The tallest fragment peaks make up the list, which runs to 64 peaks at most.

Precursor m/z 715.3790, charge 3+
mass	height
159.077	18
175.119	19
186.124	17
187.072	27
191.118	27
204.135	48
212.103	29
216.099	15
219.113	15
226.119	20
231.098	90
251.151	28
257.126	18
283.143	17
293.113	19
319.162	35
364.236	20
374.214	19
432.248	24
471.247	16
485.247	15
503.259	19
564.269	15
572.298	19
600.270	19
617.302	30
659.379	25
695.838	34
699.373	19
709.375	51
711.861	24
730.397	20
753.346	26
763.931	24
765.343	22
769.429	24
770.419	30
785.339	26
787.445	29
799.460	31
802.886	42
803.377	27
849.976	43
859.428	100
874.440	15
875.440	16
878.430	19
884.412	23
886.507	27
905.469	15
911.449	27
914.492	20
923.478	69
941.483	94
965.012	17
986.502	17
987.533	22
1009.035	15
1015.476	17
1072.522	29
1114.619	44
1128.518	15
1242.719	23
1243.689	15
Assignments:
204.135 y2+
319.162 y3+
432.248 y4+
659.379 y6+
787.445 y7+
886.507 y8+
1114.619 y10+
1242.719 y11+
763.931 y14++
799.460 y15++
849.976 y16++
914.492 y17++
965.012 y18++
216.099 b2+
186.124 y2-H2O+
769.429 y7-H2O+
770.419 y7-NH3+
600.270 b6-H2O+
785.339 b8-H2O+
884.412 b9-H2O+
1128.518 b11-NH3+
564.269 b11-H2O++
709.375 parent-H2O+++
257.126 int(AAN)
Proposed sequence: QSTETAANVKDLVQNLLDGK, 0.99
Mods: none
Chemical formula: C90H154N26O34
Calculated mass: 2143.1121 Da
Backbone bonds with an ion: 13 of 19
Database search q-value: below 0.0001
Protein's organism: Mus musculus
Observed mass: 2143.115 Da

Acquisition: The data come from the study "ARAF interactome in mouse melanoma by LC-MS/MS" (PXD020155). Taxonomy: Mus musculus. Recorded for this sample: strain: NRAS-mutated mouse melanoma cells; material: cultured melanoma cells; medium: HAM F-12 with 10% fetal bovine serum; extract: anti-ARAF immunoprecipitation, on-bead tryptic digest. The peptides result from digestion with trypsin. Instrument: Q Exactive HF-X; fragmentation: HCD.